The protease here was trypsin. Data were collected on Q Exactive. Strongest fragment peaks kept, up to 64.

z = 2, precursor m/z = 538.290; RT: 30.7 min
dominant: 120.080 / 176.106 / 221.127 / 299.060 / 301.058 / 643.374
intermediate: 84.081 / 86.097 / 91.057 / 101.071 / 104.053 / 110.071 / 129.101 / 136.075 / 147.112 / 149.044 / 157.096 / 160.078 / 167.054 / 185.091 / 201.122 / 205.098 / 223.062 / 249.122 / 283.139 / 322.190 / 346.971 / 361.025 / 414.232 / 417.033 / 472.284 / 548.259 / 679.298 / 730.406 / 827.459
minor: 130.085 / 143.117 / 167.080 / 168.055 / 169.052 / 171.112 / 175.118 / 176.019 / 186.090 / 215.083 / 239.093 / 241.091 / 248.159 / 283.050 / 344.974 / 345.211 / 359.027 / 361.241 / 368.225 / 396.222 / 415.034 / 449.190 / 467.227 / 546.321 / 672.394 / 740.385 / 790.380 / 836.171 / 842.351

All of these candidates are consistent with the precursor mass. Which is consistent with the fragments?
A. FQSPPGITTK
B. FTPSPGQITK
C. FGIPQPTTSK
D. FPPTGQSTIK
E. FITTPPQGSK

B: FTPSPGQITK. The b and y ion matches total 2 for A, 10 for B, 2 for C, 2 for D and 1 for E.

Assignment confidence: high
Annotated peaks:
* 643.374 = y6
* 221.127 = a2
* 120.080 = immonium F
* 86.097 = immonium L/I
* 322.190 = y6^2
* 730.406 = y7
* 827.459 = y8
* 129.101 = y1-H2O
* 283.139 = internal PGQ
* 249.122 = b2
* 147.112 = y1
* 414.232 = y8^2
* 101.071 = immonium Q
* 84.081 = immonium K-NH3
* 396.222 = internal PGQI
* 248.159 = y2
* 130.085 = y1-NH3
* 546.321 = y5
* 361.241 = y3